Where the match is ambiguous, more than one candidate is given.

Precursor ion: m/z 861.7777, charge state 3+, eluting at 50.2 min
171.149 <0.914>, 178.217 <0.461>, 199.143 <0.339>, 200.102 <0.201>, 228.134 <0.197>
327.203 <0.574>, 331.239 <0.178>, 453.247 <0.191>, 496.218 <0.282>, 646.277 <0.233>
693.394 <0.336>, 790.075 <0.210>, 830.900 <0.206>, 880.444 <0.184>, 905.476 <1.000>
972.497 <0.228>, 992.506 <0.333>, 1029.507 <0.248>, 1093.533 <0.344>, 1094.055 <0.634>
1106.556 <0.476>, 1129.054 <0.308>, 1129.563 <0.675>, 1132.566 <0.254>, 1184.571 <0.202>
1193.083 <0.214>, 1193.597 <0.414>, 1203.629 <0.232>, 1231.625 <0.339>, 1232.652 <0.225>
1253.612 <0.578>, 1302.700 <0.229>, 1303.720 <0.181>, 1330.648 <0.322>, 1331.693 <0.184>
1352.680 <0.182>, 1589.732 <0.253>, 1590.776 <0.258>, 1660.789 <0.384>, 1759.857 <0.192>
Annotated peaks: no assignments
Call: unassigned

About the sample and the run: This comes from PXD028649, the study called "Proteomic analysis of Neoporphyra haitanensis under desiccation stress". Taxonomy: Pyropia haitanensis. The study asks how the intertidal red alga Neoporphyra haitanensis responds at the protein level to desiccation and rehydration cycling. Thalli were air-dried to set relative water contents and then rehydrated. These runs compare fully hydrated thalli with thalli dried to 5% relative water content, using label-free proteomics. The sample: material: thalli; treatment: desiccation to 5% relative water content. Proteins were proteolysed with trypsin. Precursors were fragmented using HCD; instrument: Orbitrap Fusion Lumos.